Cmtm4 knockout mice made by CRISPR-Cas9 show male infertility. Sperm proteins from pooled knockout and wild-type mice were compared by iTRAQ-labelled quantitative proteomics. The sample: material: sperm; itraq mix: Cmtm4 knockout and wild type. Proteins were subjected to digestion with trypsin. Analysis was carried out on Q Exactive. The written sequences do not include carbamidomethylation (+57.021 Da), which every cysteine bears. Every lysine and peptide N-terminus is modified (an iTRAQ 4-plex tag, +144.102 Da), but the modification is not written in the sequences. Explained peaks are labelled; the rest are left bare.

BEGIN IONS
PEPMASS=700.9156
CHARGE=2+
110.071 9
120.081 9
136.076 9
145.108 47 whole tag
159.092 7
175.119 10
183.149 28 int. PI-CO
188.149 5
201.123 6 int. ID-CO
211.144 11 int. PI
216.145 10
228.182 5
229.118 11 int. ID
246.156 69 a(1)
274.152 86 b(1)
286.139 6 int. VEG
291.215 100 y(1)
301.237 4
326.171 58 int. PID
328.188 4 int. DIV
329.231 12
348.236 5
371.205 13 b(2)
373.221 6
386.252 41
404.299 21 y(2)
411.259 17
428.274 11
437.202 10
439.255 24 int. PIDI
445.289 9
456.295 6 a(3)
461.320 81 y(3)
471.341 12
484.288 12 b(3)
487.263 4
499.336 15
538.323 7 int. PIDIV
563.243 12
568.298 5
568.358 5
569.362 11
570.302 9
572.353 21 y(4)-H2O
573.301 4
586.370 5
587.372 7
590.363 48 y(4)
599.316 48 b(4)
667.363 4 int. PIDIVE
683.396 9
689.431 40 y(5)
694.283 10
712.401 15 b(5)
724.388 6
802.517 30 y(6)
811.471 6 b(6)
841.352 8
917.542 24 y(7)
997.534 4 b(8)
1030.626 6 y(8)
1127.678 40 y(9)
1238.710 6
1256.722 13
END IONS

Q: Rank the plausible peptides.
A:
1. EPIDIVEGIK 0.99

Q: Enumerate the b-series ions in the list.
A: b1, b2, b3, b4, b5, b6 and b8.

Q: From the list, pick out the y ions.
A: y1, y2, y3, y4, y5, y6, y7, y8 and y9.

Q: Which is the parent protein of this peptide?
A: Succinate--CoA ligase [ADP-forming] subunit beta, mitochondrial (Sucla2, Q9Z2I9), residues 206 to 215.